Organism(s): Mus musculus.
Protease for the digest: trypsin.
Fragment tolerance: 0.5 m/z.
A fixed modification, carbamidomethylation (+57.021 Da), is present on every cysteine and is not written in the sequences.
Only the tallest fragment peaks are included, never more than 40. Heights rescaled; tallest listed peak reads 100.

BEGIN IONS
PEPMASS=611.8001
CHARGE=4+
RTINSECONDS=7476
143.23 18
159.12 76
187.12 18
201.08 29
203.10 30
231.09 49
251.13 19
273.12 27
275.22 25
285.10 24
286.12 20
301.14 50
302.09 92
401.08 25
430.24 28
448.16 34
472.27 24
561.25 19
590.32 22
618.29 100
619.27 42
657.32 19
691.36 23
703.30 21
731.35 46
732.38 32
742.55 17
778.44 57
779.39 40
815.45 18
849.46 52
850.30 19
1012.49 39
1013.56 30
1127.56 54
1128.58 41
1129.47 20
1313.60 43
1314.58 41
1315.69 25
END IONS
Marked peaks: y2 275.22, y3^2 203.10, y6 691.36, y7 778.44, y8 849.46, y9 1012.49, y10 1127.56, y11 1313.60, y11^2 657.32, y13^2 742.55, b2 301.14, b3 448.16, b4 561.25, b5 618.29, b6 731.35, b3-H2O 430.24, b7-NH3 815.45, a2 273.12, a5 590.32, imm. W 159.12, b5 iso1 619.27, y8 iso1 850.30, y9 iso1 1013.56, y10 iso1 1128.58, y11 iso1 1314.58
Suggested sequence: HYFIGITEAVWDYASGTEEKK 99%
Molecular formula: C113H162N26O35
Monoisotopic mass: 2443.1696 Da
Mass error: +0.7 ppm
Explained intensity: 68%
Bond coverage: 14 of 20
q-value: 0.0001
From protein: Ceruloplasmin (Cp, Q61147)
Species: Mus musculus
Precursor neutral mass: 2443.171 Da
Residues whose order the peaks leave open: H1-Y2, T7-E8, A9-V10, G16-E18